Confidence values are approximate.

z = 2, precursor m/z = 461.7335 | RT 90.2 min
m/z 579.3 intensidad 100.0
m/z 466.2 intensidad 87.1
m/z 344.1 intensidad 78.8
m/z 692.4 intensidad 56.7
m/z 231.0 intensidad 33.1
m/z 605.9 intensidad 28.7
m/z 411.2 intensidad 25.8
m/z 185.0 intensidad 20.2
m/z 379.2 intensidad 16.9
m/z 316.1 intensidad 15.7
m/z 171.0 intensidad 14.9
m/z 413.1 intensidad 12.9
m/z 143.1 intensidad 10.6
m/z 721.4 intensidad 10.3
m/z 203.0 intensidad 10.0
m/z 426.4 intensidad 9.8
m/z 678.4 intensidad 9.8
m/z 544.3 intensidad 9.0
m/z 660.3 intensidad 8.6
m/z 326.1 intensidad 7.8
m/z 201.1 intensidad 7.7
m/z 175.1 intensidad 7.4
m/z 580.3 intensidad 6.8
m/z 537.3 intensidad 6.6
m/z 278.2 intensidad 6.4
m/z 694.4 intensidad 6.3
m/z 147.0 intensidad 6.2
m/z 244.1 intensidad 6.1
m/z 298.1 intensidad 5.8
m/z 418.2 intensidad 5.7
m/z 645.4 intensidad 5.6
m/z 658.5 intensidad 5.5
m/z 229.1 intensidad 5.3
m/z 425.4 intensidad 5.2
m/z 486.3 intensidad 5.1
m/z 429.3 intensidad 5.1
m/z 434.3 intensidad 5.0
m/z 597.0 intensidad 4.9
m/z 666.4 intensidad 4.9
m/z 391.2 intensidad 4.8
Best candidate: DDLLSTMK
Confidence: 0.99
Modified residues: none; Formula: C38H67N9O15S; Calculated monoisotopic mass: 921.4477 Da; Intensity explained: 65%; Bond coverage: 6 of 7; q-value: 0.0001; From protein: Domain found in IF2B/IF5 family protein (CGC20_2380, A0A3Q8IE42); Position in protein: 255-262; Organism: Leishmania donovani; Neutral mass: 921.452 Da; Residues the ladder does not order: none
Matched peaks:
mz,ion
147.0,y1
203.0,a2
231.0,b2
278.2,y2
316.1,a3
326.1,b3-18
344.1,b3
379.2,y3
429.3,a4
466.2,y4
544.3,b5
579.3,y5
580.3,y5 iso1
645.4,b6
692.4,y6

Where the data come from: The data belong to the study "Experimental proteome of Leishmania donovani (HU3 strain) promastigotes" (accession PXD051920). The sample originates from Leishmania donovani. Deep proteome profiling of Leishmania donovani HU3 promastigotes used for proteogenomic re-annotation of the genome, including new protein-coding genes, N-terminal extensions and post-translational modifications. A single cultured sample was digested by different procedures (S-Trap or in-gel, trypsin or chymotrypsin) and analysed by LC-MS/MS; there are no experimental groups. Recorded for this sample: strain: HU3; material: promastigote cells; time: mid-logarithmic growth phase; medium: RPMI with 10% fetal bovine serum and hemin. The sample was digested using trypsin. MS/MS acquired on LTQ Orbitrap Velos. The fragment scans are low resolution (about ±0.5 m/z).